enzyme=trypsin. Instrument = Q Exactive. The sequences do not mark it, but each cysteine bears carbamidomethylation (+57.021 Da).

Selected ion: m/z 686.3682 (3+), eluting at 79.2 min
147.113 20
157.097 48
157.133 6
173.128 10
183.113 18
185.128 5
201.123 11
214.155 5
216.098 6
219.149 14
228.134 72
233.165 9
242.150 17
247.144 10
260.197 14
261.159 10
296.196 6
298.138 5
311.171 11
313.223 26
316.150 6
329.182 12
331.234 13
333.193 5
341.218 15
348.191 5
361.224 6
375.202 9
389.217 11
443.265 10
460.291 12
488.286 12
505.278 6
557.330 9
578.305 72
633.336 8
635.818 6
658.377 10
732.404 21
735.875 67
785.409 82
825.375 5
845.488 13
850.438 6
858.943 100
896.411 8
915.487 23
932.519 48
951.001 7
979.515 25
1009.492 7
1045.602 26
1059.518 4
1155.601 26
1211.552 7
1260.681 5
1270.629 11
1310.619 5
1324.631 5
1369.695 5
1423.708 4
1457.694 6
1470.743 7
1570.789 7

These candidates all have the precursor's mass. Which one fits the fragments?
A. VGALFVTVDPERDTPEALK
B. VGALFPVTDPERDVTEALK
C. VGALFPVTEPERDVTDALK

A
The counts of b and y ions that match are 21 for A, 12 for B and 12 for C.

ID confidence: 99%
Fragment matches: 147.113 [y1], 157.097 [b2], 157.133 [internal AL-CO], 173.128 [internal VT-CO], 183.113 [internal VT-H2O], 185.128 [internal AL], 201.123 [internal VT], 219.149 [internal FV-CO], 228.134 [b3], 233.165 [internal LF-CO], 242.150 [internal GAL], 247.144 [internal FV], 260.197 [y2], 261.159 [internal LF], 298.138 [internal PEA], 313.223 [y3-H2O], 316.150 [internal TVD], 331.234 [y3], 341.218 [b4], 348.191 [internal FVT], 389.217 [internal GALF], 460.291 [a5], 488.286 [b5], 557.330 [y5], 578.305 [y10²⁺], 635.818 [y11²⁺], 658.377 [y6], 735.875 [y13²⁺], 785.409 [y14²⁺], 850.438 [y15-NH3²⁺], 858.943 [y15²⁺], 915.487 [y16²⁺], 951.001 [y17²⁺], 979.515 [y18²⁺], 1155.601 [y10], 1270.629 [y11], 1369.695 [y12], 1470.743 [y13]